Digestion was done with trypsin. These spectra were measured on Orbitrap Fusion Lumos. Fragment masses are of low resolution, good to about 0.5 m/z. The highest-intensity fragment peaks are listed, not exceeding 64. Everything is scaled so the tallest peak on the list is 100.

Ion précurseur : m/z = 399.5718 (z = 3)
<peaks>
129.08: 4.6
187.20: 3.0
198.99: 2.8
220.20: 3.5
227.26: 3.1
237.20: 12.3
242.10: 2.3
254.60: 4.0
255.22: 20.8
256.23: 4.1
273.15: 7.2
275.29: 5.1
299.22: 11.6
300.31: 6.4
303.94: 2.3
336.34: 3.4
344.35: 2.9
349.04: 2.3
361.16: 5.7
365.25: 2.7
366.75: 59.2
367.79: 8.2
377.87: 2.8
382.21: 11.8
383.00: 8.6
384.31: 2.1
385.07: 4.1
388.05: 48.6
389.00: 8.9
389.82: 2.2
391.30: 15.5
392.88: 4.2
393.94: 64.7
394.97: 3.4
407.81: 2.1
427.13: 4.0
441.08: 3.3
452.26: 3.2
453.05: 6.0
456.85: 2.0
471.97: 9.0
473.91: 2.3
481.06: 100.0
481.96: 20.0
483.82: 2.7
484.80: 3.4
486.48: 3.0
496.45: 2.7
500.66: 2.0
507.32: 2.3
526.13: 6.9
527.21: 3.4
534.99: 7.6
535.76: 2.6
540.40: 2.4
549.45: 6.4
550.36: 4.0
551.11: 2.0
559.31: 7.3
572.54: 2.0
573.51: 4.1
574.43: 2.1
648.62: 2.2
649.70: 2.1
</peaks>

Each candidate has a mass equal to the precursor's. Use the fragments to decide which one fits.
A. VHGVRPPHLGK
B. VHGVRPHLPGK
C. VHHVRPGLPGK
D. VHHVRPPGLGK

VHGVRPPHLGK, option A. Tally of matched b and y ions: 11 for A, 9 for B, 5 for C and 6 for D.

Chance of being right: 0.99
Assigned peaks: 481.06 is y9^2+, 366.75 is y10^3+, 237.20 is b2, 299.22 is y3-H2O, 393.94 is p-H2O^3+